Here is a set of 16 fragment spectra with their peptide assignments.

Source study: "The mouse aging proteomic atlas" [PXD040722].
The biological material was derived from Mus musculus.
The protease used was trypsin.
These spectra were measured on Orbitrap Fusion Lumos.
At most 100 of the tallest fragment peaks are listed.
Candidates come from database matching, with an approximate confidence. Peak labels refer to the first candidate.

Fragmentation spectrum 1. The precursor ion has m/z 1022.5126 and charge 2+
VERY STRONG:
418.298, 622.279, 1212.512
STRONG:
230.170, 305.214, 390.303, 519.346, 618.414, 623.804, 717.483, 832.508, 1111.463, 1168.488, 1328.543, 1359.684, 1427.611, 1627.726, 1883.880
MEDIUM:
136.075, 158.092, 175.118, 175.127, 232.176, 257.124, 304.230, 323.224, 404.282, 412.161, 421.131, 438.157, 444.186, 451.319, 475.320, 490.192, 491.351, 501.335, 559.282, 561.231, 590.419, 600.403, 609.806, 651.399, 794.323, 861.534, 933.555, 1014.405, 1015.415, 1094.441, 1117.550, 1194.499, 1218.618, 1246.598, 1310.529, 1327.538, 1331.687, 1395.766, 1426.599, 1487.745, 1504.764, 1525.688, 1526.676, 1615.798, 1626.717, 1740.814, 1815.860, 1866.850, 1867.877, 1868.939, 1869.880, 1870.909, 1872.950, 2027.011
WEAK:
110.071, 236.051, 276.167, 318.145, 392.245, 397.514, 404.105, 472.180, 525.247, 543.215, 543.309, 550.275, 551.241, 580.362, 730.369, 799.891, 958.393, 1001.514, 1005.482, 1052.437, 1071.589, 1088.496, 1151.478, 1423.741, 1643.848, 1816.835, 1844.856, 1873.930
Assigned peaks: 175.118 -> y1 | 438.157 -> y3 | 551.241 -> y4 | 622.279 -> y5 | 794.323 -> y7 | 1014.405 -> y9 | 1111.463 -> y10 | 1212.512 -> y11 | 1327.538 -> y12 | 1426.599 -> y13 | 1626.717 -> y15 | 418.298 -> b1 | 519.346 -> b2 | 618.414 -> b3 | 717.483 -> b4 | 832.508 -> b5 | 933.555 -> b6 | 158.092 -> y1-NH3 | 421.131 -> y3-NH3 | 1094.441 -> y10-NH3 | 1194.499 -> y11-H2O | 501.335 -> b2-H2O | 600.403 -> b3-H2O | 390.303 -> a1 | 491.351 -> a2 | 590.419 -> a3 | 318.145 -> PGY internal | 490.192 -> PGYGD internal | 561.231 -> PGYGDA internal | 136.075 -> immonium Y | 305.214 -> intact tag
Match: [+304.2071]-LTVVDTPGYGDAINC[+45.9877]R
Probability correct: 90%
Species: Mus musculus

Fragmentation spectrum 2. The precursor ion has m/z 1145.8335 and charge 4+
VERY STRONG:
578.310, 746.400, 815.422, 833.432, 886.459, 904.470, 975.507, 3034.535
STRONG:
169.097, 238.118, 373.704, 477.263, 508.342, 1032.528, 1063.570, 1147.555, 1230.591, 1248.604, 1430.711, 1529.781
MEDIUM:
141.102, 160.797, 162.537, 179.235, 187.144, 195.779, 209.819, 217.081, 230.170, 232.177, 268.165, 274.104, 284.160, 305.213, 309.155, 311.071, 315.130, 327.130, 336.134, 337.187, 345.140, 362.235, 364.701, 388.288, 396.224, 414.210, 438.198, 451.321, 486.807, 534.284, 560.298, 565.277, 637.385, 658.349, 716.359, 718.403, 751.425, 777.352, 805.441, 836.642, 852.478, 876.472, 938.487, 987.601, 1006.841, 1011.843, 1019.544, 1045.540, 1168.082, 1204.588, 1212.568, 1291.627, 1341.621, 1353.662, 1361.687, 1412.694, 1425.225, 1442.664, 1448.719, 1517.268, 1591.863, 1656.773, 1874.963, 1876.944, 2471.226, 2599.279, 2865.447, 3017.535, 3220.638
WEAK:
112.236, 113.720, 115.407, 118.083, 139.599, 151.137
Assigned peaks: 451.321 -> y1 | 508.342 -> y2 | 637.385 -> y3 | 751.425 -> y4 | 852.478 -> y5 | 1063.570 -> y7 | 1212.568 -> y8 | 1341.621 -> y9 | 1442.664 -> y10 | 1874.963 -> y11 | 2865.447 -> y20 | 1517.268 -> y22++ | 1011.843 -> y22+++ | 362.235 -> b1 | 477.263 -> b2 | 578.310 -> b3 | 746.400 -> b5 | 833.432 -> b6 | 904.470 -> b7 | 975.507 -> b8 | 1032.528 -> b9 | 1147.555 -> b10 | 1248.604 -> b11 | 1361.687 -> b12 | 1448.719 -> b13 | 560.298 -> b3-H2O | 815.422 -> b6-H2O | 886.459 -> b7-H2O | 1230.591 -> b11-H2O | 1430.711 -> b13-H2O | 1529.781 -> b14-H2O | 718.403 -> a5 | 805.441 -> a6 | 876.472 -> a7 | 141.102 -> PA-CO internal | 169.097 -> PA internal | 217.081 -> DT internal | 268.165 -> VPA internal | 274.104 -> GDT internal | 284.160 -> SVP internal | 315.130 -> AAGD internal | 327.130 -> TNE-H2O internal | 337.187 -> PAPA internal | 345.140 -> TNE internal | 396.224 -> PAVQ internal | 305.213 -> intact tag
Match: [+304.2071]-GDTPASAAGDTLSVPAPAVQHEDTIK[+304.2071]TEC[+45.9877]PNTNEGK[+304.2071]
Probability correct: 90%

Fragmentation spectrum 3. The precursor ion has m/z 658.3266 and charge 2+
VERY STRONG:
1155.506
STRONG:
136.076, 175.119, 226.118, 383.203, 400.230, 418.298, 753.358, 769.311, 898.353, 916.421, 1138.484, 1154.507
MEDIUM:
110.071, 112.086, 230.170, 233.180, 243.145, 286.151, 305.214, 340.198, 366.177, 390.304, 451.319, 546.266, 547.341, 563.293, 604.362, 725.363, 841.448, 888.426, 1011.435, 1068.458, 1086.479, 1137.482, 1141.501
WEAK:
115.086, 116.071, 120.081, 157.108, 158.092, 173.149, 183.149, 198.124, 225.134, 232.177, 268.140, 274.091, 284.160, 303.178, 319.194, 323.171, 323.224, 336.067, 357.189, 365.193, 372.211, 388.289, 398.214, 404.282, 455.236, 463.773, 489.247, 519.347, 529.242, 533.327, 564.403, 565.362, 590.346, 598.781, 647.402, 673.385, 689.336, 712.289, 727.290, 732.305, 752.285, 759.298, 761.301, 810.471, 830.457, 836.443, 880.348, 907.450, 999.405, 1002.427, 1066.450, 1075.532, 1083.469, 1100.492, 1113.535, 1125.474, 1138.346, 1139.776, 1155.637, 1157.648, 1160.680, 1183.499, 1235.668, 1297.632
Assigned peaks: 175.119 -> y1 | 303.178 -> y2 | 400.230 -> y3 | 563.293 -> y4 | 712.289 -> y5 | 769.311 -> y6 | 898.353 -> y7 | 418.298 -> b1 | 547.341 -> b2 | 604.362 -> b3 | 753.358 -> b4 | 916.421 -> b5 | 157.108 -> y1-H2O | 158.092 -> y1-NH3 | 286.151 -> y2-NH3 | 383.203 -> y3-NH3 | 546.266 -> y4-NH3 | 752.285 -> y6-NH3 | 880.348 -> y7-H2O | 390.304 -> a1 | 519.347 -> a2 | 725.363 -> a4 | 888.426 -> a5 | 198.124 -> PQ-CO internal | 226.118 -> PQ internal | 336.067 -> EGC[+45.9877] internal | 112.086 -> immonium R-NH3 | 136.076 -> immonium Y | 305.214 -> intact tag
Match: [+304.2071]-LEGC[+45.9877]YPQR
Probability correct: 90%
Species: Mus musculus

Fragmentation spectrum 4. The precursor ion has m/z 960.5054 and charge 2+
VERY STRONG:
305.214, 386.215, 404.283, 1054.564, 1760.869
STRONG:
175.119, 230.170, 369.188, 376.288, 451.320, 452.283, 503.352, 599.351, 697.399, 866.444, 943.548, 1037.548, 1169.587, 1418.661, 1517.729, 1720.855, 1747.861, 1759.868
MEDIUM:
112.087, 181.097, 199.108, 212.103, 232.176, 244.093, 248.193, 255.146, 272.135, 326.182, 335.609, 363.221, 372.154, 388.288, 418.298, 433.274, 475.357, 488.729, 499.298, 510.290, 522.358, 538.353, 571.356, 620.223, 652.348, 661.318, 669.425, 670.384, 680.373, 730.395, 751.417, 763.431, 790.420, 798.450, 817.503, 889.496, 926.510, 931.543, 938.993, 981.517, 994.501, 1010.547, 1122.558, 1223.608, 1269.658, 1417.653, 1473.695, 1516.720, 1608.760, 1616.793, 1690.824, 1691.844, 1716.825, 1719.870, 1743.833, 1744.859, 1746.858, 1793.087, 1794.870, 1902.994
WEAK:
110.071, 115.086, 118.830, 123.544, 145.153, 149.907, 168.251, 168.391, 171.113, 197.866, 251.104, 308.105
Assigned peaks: 175.119 -> y1 | 386.215 -> y3 | 499.298 -> y4 | 697.399 -> y6 | 798.450 -> y7 | 926.510 -> y8 | 1054.564 -> y9 | 1169.587 -> y10 | 1417.653 -> y12 | 1516.720 -> y13 | 404.283 -> b1 | 503.352 -> b2 | 652.348 -> b3 | 751.417 -> b4 | 866.444 -> b5 | 994.501 -> b6 | 1122.558 -> b7 | 1223.608 -> b8 | 272.135 -> y2-NH3 | 369.188 -> y3-NH3 | 680.373 -> y6-NH3 | 376.288 -> a1 | 475.357 -> a2 | 171.113 -> TP-CO internal | 181.097 -> TP-H2O internal | 199.108 -> TP internal | 212.103 -> PN internal | 244.093 -> DQ internal | 372.154 -> DQQ internal | 112.087 -> immonium R-NH3 | 305.214 -> intact tag
Match: [+304.2071]-VVC[+45.9877]VDQQTPTIPNR
Probability correct: 90%
Species: Mus musculus

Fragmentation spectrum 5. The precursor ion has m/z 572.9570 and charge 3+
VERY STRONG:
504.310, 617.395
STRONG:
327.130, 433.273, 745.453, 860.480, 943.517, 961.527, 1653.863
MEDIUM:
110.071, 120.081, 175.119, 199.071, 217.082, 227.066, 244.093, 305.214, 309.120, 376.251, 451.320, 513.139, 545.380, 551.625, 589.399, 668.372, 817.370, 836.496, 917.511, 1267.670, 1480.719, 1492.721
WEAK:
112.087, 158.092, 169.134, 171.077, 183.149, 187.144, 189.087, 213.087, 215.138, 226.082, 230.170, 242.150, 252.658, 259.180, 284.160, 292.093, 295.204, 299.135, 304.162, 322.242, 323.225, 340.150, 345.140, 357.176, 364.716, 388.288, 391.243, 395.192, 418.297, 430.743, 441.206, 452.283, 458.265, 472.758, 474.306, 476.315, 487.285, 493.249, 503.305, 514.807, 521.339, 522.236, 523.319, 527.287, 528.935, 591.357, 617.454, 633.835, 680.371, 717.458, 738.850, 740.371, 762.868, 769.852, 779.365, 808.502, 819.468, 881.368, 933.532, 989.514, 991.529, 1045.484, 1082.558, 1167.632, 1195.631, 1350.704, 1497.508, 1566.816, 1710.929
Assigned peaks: 175.119 -> y1 | 304.162 -> y2 | 522.236 -> y4 | 881.368 -> y7 | 452.283 -> b1 | 836.496 -> b4 | 493.249 -> b5++ | 1195.631 -> b7 | 633.835 -> b8++ | 158.092 -> y1-NH3 | 668.372 -> y6-CH4SO | 817.370 -> y7-CH4SO | 1045.484 -> y9-CH4SO | 591.357 -> b2-NH3 | 819.468 -> b4-NH3 | 762.868 -> b10-H2O++ | 808.502 -> a4 | 1167.632 -> a7 | 551.625 -> parent-CH4SO+++ | 112.087 -> immonium R-NH3 | 120.081 -> immonium F | 305.214 -> intact tag
Match: [+304.2071]-FRLDC[+45.9877]PLAM[+15.9949]ER
Probability correct: 90%
Species: Mus musculus

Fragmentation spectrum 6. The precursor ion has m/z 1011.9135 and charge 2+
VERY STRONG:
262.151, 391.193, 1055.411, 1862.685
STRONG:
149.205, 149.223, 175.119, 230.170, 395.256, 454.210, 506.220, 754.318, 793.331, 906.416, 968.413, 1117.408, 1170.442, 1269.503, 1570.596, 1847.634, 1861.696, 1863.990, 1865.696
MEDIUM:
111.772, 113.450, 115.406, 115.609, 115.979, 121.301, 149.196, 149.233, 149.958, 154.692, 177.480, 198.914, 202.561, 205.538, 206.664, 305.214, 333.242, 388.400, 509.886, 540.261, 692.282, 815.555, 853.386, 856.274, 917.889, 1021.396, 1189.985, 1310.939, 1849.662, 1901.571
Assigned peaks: 175.119 -> y1 | 262.151 -> y2 | 391.193 -> y3 | 506.220 -> y4 | 692.282 -> y6 | 793.331 -> y7 | 906.416 -> y8 | 1055.411 -> y9 | 1170.442 -> y10 | 1269.503 -> y11 | 454.210 -> b1 | 754.318 -> b4 | 853.386 -> b5 | 968.413 -> b6 | 1117.408 -> b7 | 540.261 -> a2 | 305.214 -> intact tag
Match: [+304.2071]-C[+45.9877]NGEVDC[+45.9877]ITGEDESR
Probability correct: 90%
Species: Mus musculus

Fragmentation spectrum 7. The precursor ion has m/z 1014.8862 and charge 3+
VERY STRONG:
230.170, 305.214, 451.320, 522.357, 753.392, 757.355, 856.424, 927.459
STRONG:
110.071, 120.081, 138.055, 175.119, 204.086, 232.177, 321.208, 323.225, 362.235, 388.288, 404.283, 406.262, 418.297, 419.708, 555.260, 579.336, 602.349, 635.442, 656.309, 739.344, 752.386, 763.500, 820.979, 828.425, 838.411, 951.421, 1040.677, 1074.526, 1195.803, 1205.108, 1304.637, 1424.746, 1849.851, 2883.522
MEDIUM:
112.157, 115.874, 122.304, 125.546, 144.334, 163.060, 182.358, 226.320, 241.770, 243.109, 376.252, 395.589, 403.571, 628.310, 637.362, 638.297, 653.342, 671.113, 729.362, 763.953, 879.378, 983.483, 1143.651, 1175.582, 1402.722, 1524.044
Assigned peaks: 451.320 -> y1 | 522.357 -> y2 | 635.442 -> y3 | 763.500 -> y5 | 1195.803 -> y6 | 763.953 -> y9++ | 820.979 -> y10++ | 1143.651 -> y16++ | 406.262 -> b1 | 555.260 -> b2 | 656.309 -> b3 | 757.355 -> b4 | 856.424 -> b5 | 927.459 -> b6 | 1074.526 -> b7 | 1175.582 -> b8 | 638.297 -> b3-H2O | 739.344 -> b4-H2O | 838.411 -> b5-H2O | 628.310 -> a3 | 729.362 -> a4 | 828.425 -> a5 | 120.081 -> immonium F | 305.214 -> intact tag
Match: [+304.2071]-TC[+45.9877]TTVAFTQVNSEDK[+304.2071]GALAK[+304.2071]
Probability correct: 90%
Species: Mus musculus

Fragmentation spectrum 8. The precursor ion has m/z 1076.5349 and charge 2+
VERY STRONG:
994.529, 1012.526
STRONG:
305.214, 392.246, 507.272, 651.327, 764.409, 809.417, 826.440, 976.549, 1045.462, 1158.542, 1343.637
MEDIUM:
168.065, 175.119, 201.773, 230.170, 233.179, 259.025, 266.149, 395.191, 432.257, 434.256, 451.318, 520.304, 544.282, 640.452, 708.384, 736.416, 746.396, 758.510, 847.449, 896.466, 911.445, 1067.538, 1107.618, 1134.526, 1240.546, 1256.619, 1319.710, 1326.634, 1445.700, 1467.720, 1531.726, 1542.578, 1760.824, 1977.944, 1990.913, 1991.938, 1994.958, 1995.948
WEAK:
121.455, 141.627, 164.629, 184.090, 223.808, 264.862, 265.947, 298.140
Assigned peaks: 175.119 -> y1 | 432.257 -> y4 | 826.440 -> y8 | 994.529 -> y10 | 1107.618 -> y11 | 1256.619 -> y12 | 1343.637 -> y13 | 1531.726 -> y15 | 1760.824 -> y17 | 392.246 -> b1 | 520.304 -> b2 | 708.384 -> b4 | 896.466 -> b6 | 1045.462 -> b7 | 1158.542 -> b8 | 1326.634 -> b10 | 1977.944 -> b17 | 1067.538 -> parent-H2O++ | 266.149 -> PAP internal | 298.140 -> PAE internal | 395.191 -> PPAE internal | 305.214 -> intact tag
Match: [+304.2071]-SQTSTSC[+45.9877]LPAPPAESVAR
Probability correct: 90%
Species: Mus musculus

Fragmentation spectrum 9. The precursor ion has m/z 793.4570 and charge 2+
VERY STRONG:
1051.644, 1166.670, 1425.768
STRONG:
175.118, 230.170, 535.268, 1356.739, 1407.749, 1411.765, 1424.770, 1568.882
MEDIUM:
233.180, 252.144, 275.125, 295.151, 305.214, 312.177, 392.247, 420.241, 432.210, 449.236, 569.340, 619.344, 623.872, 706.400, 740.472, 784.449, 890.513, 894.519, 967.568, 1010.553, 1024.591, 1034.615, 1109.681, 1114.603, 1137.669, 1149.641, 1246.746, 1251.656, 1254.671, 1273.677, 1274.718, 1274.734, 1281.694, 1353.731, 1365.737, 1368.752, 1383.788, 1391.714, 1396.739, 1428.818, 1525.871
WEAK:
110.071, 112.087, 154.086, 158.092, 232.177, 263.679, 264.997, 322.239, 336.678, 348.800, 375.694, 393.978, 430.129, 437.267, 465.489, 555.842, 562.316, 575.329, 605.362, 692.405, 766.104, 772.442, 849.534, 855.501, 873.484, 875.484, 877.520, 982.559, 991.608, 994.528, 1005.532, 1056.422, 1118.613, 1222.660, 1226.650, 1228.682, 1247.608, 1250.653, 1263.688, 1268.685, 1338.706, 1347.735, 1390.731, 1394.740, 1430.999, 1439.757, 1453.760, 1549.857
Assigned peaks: 175.118 -> y1 | 312.177 -> y2 | 449.236 -> y3 | 562.316 -> y4 | 619.344 -> y5 | 1051.644 -> y6 | 1166.670 -> y7 | 420.241 -> b1 | 535.268 -> b2 | 967.568 -> b3 | 1024.591 -> b4 | 1137.669 -> b5 | 569.340 -> b5++ | 1274.734 -> b6 | 706.400 -> b7++ | 158.092 -> y1-NH3 | 295.151 -> y2-NH3 | 432.210 -> y3-NH3 | 1034.615 -> y6-NH3 | 1149.641 -> y7-NH3 | 575.329 -> y7-NH3++ | 392.247 -> a1 | 1109.681 -> a5 | 1246.746 -> a6 | 784.449 -> parent-H2O++ | 275.125 -> HH internal | 740.472 -> K(+304.21)GIH internal | 110.071 -> immonium H | 112.087 -> immonium R-NH3 | 305.214 -> intact tag
Match: (+304.21)-DDK(+304.21)GIHHR
Probability correct: 99%
PTMs: a TMTpro tag on the N-terminus and a TMTpro tag on K3 | Mass error: +0.8 ppm | Residues whose order the peaks leave open: none

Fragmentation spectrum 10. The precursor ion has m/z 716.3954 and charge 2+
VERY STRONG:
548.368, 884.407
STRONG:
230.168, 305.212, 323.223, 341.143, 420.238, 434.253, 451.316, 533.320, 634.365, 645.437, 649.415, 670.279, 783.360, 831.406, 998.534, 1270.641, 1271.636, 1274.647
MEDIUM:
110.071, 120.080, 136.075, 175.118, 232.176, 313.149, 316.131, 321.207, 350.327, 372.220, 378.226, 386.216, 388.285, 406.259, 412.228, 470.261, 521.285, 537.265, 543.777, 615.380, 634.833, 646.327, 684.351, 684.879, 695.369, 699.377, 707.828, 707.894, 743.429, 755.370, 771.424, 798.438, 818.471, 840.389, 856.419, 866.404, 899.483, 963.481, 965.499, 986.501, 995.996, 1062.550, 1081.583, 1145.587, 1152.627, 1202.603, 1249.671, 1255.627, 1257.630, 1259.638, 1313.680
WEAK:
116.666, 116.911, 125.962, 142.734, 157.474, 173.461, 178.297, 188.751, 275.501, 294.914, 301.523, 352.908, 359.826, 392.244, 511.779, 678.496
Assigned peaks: 451.316 -> y1 | 548.368 -> y2 | 649.415 -> y3 | 998.534 -> y6 | 434.253 -> b1 | 521.285 -> b2 | 670.279 -> b3 | 783.360 -> b4 | 884.407 -> b5 | 866.404 -> b5-H2O | 406.259 -> a1 | 755.370 -> a4 | 856.419 -> a5 | 305.212 -> intact tag
Match: [+304.2071]-ESC[+45.9877]LTPK[+304.2071]
Probability correct: 90%
Species: Mus musculus

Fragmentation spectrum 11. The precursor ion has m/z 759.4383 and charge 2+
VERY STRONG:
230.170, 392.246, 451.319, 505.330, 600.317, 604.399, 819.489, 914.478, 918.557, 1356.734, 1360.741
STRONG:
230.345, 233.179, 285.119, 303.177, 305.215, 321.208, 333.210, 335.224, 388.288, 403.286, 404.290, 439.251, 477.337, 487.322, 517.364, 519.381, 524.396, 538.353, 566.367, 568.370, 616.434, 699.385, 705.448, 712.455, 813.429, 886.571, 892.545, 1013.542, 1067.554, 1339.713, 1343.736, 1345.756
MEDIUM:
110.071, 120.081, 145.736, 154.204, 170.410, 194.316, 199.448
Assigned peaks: 451.319 -> y1 | 600.317 -> y2 | 699.385 -> y3 | 813.429 -> y4 | 914.478 -> y5 | 1013.542 -> y6 | 392.246 -> b1 | 505.330 -> b2 | 604.399 -> b3 | 705.448 -> b4 | 819.489 -> b5 | 918.557 -> b6 | 1067.554 -> b7 | 487.322 -> b2-H2O | 477.337 -> a2 | 305.215 -> intact tag
Match: [+304.2071]-SLVTNVC[+45.9877]K[+304.2071]
Probability correct: 90%
Species: Mus musculus

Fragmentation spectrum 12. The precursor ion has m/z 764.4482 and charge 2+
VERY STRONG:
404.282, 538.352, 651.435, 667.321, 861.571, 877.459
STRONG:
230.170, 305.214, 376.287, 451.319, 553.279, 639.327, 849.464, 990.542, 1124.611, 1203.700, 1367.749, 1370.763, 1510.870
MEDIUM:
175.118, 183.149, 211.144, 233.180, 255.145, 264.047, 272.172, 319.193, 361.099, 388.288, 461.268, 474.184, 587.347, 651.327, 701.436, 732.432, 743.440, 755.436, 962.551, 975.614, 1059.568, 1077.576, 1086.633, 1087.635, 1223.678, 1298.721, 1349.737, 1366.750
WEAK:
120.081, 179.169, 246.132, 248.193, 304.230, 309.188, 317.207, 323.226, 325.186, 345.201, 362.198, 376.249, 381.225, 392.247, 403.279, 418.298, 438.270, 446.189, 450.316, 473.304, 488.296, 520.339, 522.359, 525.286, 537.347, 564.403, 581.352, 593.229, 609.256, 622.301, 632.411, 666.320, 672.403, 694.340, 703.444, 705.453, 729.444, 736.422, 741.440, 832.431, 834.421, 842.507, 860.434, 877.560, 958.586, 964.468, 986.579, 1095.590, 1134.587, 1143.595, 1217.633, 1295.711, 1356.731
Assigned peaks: 451.319 -> y1 | 538.352 -> y2 | 651.435 -> y3 | 861.571 -> y5 | 975.614 -> y6 | 1124.611 -> y7 | 404.282 -> b1 | 553.279 -> b2 | 667.321 -> b3 | 877.459 -> b5 | 990.542 -> b6 | 1077.576 -> b7 | 520.339 -> y2-H2O | 958.586 -> y6-NH3 | 860.434 -> b5-NH3 | 1059.568 -> b7-H2O | 376.287 -> a1 | 525.286 -> a2 | 639.327 -> a3 | 849.464 -> a5 | 962.551 -> a6 | 755.436 -> parent-H2O++ | 183.149 -> PI-CO internal | 211.144 -> PI internal | 264.047 -> C[+45.9877]N internal | 325.186 -> NPI internal | 361.099 -> C[+45.9877]NP internal | 438.270 -> NPII internal | 474.184 -> C[+45.9877]NPI internal | 305.214 -> intact tag
Match: [+304.2071]-VC[+45.9877]NPIISK[+304.2071]
Probability correct: 90%

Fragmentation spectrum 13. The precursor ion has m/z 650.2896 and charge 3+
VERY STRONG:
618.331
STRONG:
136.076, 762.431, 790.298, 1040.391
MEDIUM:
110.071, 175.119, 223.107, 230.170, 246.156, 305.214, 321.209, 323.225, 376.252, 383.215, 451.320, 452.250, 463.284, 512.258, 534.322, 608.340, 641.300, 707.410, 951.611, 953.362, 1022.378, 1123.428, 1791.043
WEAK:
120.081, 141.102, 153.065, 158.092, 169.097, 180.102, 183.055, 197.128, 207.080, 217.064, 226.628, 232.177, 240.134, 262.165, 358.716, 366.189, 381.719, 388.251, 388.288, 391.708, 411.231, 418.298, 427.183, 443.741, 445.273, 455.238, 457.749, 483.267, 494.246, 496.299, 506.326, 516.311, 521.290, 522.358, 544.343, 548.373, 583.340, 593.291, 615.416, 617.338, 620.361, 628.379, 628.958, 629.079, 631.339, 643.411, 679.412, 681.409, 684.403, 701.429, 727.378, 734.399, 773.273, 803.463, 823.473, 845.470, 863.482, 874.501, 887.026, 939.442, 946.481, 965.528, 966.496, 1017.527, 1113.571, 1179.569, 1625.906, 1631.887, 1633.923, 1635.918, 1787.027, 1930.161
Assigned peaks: 175.119 -> y1 | 246.156 -> y2 | 383.215 -> y3 | 512.258 -> y4 | 641.300 -> y5 | 790.298 -> y6 | 953.362 -> y7 | 1040.391 -> y8 | 376.252 -> b1 | 463.284 -> b2 | 534.322 -> b3 | 762.431 -> b5 | 158.092 -> y1-NH3 | 366.189 -> y3-NH3 | 494.246 -> y4-H2O | 773.273 -> y6-NH3 | 1022.378 -> y8-H2O | 1123.428 -> y9-CH4SO | 445.273 -> b2-H2O | 516.311 -> b3-H2O | 631.339 -> b4-H2O | 845.470 -> b6-CH4SO | 506.326 -> a3 | 628.958 -> parent-CH4SO+++ | 110.071 -> immonium H | 136.076 -> immonium Y | 305.214 -> intact tag
Match: [+304.2071]-ASADLM[+15.9949]SYC[+45.9877]EEHAR
Probability correct: 90%
Species: Mus musculus

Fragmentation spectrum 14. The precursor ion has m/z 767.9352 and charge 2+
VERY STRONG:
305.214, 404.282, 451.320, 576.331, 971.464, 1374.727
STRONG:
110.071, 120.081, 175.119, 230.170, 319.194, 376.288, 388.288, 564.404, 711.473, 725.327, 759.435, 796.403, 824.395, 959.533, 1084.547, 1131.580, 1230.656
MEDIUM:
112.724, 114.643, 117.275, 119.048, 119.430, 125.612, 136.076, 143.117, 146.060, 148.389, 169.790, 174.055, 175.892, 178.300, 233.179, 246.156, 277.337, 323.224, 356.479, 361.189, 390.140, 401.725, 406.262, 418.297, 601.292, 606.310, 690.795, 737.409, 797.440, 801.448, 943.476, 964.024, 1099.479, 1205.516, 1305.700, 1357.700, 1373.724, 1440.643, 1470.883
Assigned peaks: 451.320 -> y1 | 564.404 -> y2 | 711.473 -> y3 | 959.533 -> y5 | 1131.580 -> y7 | 404.282 -> b1 | 576.331 -> b3 | 725.327 -> b4 | 824.395 -> b5 | 971.464 -> b6 | 1084.547 -> b7 | 376.288 -> a1 | 796.403 -> a5 | 120.081 -> immonium F | 305.214 -> intact tag
Match: [+304.2071]-VGDC[+45.9877]VFIK[+304.2071]
Probability correct: 90%
Species: Mus musculus

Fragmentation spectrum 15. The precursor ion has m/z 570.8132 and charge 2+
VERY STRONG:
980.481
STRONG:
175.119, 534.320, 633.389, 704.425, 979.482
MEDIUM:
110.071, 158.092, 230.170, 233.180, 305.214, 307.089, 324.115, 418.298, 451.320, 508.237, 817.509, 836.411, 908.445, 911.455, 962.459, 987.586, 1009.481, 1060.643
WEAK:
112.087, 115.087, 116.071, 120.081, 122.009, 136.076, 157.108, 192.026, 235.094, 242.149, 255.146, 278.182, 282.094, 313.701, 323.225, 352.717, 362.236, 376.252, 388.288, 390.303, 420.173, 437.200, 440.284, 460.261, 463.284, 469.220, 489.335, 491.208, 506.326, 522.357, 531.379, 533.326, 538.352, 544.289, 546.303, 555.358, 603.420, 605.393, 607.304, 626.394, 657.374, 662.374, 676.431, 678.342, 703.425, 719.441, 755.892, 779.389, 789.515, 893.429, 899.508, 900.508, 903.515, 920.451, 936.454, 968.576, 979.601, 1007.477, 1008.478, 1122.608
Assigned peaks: 175.119 -> y1 | 324.115 -> y2 | 437.200 -> y3 | 508.237 -> y4 | 607.304 -> y5 | 678.342 -> y6 | 779.389 -> y7 | 362.236 -> b1 | 463.284 -> b2 | 534.320 -> b3 | 633.389 -> b4 | 704.425 -> b5 | 817.509 -> b6 | 157.108 -> y1-H2O | 158.092 -> y1-NH3 | 307.089 -> y2-NH3 | 420.173 -> y3-NH3 | 491.208 -> y4-NH3 | 506.326 -> a3 | 605.393 -> a4 | 676.431 -> a5 | 789.515 -> a6 | 242.149 -> AVA internal | 112.087 -> immonium R-NH3 | 305.214 -> intact tag
Match: [+304.2071]-GTAVAIC[+45.9877]R
Probability correct: 90%

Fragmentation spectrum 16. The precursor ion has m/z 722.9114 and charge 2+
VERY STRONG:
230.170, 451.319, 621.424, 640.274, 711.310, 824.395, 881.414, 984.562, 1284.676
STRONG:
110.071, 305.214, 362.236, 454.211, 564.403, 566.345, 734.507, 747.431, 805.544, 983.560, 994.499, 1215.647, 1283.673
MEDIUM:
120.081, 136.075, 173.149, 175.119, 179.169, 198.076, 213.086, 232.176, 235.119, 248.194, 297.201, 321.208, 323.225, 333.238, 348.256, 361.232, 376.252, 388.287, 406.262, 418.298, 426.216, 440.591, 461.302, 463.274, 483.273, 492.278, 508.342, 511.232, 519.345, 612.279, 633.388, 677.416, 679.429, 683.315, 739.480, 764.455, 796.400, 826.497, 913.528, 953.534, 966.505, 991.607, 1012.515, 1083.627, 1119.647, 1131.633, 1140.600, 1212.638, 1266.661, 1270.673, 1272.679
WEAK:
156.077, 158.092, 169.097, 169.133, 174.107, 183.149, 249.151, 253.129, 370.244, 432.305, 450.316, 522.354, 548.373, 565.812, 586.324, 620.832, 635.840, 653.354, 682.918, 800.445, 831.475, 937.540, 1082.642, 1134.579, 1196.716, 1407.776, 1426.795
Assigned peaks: 451.319 -> y1 | 564.403 -> y2 | 621.424 -> y3 | 734.507 -> y4 | 805.544 -> y5 | 991.607 -> y7 | 454.211 -> b1 | 511.232 -> b2 | 640.274 -> b3 | 711.310 -> b4 | 824.395 -> b5 | 881.414 -> b6 | 994.499 -> b7 | 426.216 -> a1 | 612.279 -> a3 | 683.315 -> a4 | 796.400 -> a5 | 966.505 -> a7 | 305.214 -> intact tag
Match: [+304.2071]-C[+45.9877]GEALGLK[+304.2071]
Probability correct: 90%
Species: Mus musculus